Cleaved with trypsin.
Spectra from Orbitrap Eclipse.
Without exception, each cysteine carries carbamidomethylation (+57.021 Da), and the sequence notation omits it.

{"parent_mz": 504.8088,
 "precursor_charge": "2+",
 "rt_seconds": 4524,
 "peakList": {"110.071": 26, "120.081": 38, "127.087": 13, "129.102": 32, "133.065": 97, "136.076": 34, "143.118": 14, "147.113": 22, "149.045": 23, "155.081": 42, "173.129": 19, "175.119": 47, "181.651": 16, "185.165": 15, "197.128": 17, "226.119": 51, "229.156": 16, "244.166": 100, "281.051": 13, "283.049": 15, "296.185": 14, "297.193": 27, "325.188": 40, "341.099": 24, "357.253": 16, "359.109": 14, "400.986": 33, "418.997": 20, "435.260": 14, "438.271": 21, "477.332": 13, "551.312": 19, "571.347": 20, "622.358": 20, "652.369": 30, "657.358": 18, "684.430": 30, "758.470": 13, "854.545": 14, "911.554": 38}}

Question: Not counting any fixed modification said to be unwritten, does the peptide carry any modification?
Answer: No, none to report.

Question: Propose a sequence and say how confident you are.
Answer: PGAVLVDIPK
P(correct): 0.99
Next best: n/a

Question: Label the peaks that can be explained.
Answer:
* 127.087 = a2+
* 129.102 = y1-H2O+
* 147.113 = y1+
* 155.081 = b2+
* 226.119 = b3+
* 244.166 = y2+
* 297.193 = a4+
* 325.188 = b4+
* 357.253 = y3+
* 438.271 = b5+
* 571.347 = y5+
* 652.369 = b7+
* 684.430 = y6+
* 854.545 = y8+
* 911.554 = y9+

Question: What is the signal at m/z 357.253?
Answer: The peak at m/z 357.253 is y3+: the last 3 residues (IPK), charge 1+.

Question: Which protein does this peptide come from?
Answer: Acetolactate synthase large subunit IlvB1 (ilvB1, P9WG41), residues 188 to 197.